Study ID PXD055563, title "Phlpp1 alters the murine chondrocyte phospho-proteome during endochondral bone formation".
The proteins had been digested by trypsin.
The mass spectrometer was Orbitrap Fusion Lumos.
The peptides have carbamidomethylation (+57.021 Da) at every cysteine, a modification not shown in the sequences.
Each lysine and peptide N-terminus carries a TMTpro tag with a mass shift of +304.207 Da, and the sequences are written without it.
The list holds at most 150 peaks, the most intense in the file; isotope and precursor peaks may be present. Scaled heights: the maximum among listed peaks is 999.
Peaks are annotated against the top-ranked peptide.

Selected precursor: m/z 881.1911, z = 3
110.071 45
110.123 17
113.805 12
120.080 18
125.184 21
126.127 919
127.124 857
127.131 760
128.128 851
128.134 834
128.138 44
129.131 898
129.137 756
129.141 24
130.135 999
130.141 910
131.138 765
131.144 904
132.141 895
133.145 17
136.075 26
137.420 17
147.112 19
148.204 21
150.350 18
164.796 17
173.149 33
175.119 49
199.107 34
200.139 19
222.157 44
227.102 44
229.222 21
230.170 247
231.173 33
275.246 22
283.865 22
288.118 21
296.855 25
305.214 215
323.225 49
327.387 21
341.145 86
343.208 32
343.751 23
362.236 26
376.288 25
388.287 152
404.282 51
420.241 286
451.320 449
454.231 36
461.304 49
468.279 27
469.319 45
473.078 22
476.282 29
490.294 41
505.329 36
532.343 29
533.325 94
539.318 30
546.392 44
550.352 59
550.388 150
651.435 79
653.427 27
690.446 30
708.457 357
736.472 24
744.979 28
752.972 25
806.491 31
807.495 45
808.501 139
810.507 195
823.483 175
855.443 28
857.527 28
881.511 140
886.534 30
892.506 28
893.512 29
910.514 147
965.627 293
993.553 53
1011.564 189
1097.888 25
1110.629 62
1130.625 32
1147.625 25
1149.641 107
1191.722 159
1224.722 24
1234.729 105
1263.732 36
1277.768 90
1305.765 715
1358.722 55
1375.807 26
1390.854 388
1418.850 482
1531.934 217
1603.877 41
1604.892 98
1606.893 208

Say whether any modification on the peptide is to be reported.
Yes. To be listed: deamidation on N12.

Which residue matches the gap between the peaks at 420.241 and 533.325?
A difference of 113.084 is observed; it matches leucine or isoleucine (L/I), residue mass 113.084.

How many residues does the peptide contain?
Residues: 16.

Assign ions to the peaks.
| m/z | ion |
|---|---|
| 451.320 | y1 +K |
| 550.388 | y2 +V |
| 651.435 | y3 +T |
| 708.457 | y4 +G |
| 823.483 | y5 +N[Deamidated] |
| 910.514 | y6 +S |
| 1011.564 | y7 +T |
| 1110.629 | y8 +V |
| 420.241 | b1 +D |
| 533.325 | b2 +L |
| 965.627 | b3 +K |
| 1191.722 | b5 +PE |
| 1305.765 | b6 +N |
| 1418.850 | b7 +I |
| 1531.934 | b8 +L |
| 690.446 | y4-H2O |
| 892.506 | y6-H2O |
| 993.553 | y7-H2O |
| 807.495 | b9-NH3++ |
| 857.527 | b10-H2O++ |
| 505.329 | a2 |
| 1277.768 | a6 |
| 1390.854 | a7 |
| 199.107 | int PE-CO |
| 227.102 | int PE |
| 341.145 | int PEN |
| 454.231 | int PENI |
| 546.392 | int LK |
| 305.214 | tag ion |
| 126.127 | reporter ion |
| 127.124 | reporter ion |
| 127.131 | reporter ion |
| 128.128 | reporter ion |
| 128.134 | reporter ion |
| 128.138 | reporter ion |
| 129.131 | reporter ion |
| 129.137 | reporter ion |
| 129.141 | reporter ion |
| 130.135 | reporter ion |
| 130.141 | reporter ion |
| 131.138 | reporter ion |
| 131.144 | reporter ion |
| 132.141 | reporter ion |
| 133.145 | reporter ion |
| 893.512 | y6-H2O M+1 |

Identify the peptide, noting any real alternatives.
DLKPENILVTSN[Deamidated]GTVK (0.99)

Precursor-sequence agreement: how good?
Theoretical m/z 881.1913; mass error -0.2 ppm.

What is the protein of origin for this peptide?
Cyclin-dependent kinase 4 (Cdk4, P30285), residues 140 to 155.